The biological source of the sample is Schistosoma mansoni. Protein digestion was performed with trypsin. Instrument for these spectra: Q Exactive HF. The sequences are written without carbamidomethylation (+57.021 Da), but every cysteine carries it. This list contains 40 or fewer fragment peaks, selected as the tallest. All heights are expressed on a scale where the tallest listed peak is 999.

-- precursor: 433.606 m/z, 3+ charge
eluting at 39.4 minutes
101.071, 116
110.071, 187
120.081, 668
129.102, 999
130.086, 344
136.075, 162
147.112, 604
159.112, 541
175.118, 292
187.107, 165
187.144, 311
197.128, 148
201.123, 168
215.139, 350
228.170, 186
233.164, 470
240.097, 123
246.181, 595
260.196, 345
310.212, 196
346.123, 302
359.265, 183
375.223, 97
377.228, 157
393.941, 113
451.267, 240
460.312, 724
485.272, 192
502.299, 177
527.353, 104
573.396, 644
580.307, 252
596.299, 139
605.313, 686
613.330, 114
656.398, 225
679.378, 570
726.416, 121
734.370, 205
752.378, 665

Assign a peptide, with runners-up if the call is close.
VKEQQIITIVK
Conf.: secure, 99%

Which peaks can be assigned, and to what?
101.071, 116 immonium Q
110.071, 187 none
120.081, 668 none
129.102, 999 y1-H2O
130.086, 344 y1-NH3
136.075, 162 none
147.112, 604 y1
159.112, 541 none
175.118, 292 none
187.107, 165 none
187.144, 311 none
197.128, 148 none
201.123, 168 none
215.139, 350 none
228.170, 186 b2
233.164, 470 none
240.097, 123 none
246.181, 595 y2
260.196, 345 none
310.212, 196 none
346.123, 302 none
359.265, 183 y3
375.223, 97 none
377.228, 157 none
393.941, 113 none
451.267, 240 none
460.312, 724 y4
485.272, 192 b4
502.299, 177 none
527.353, 104 none
573.396, 644 y5
580.307, 252 none
596.299, 139 b5-NH3
605.313, 686 none
613.330, 114 b5
656.398, 225 none
679.378, 570 none
726.416, 121 b6
734.370, 205 none
752.378, 665 none

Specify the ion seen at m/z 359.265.
The identity of the m/z 359.265 peak is y3: the last 3 residues (IVK), charge 1+.

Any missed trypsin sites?
Missed cleavages: 1; C-terminal to K2.